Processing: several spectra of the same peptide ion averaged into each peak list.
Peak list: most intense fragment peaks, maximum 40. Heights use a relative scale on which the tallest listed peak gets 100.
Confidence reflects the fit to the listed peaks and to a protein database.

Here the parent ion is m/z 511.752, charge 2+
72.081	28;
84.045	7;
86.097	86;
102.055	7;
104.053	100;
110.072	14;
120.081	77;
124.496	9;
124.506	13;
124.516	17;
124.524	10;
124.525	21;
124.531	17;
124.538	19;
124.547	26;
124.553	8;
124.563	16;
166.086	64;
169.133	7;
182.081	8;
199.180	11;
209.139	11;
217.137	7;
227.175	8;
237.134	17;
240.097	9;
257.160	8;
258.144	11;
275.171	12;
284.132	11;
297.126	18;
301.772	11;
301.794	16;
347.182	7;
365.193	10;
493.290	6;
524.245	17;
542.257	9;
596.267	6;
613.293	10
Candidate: EQANVALMF
Match confidence: 99%
Modifications: none; Calculated monoisotopic mass: 1021.4903 Da; Bond coverage: 4 of 8; Protein: Aerobic respiration control protein ArcA (arcA, P0A9Q1); Residues: 71-79; Order not fixed by the main ion series: E1-V5
Peak annotations:
72.081  V immonium
84.045  E-H2O immonium
86.097  L/I immonium
102.055  a1
104.053  M immonium
120.081  F immonium
166.086  y1
240.097  b2-H2O
297.126  y2
524.245  b5-H2O
542.257  b5
596.267  b6-NH3
613.293  b6

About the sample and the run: Derived from Escherichia coli. The technique used to fragment the peptides was HCD.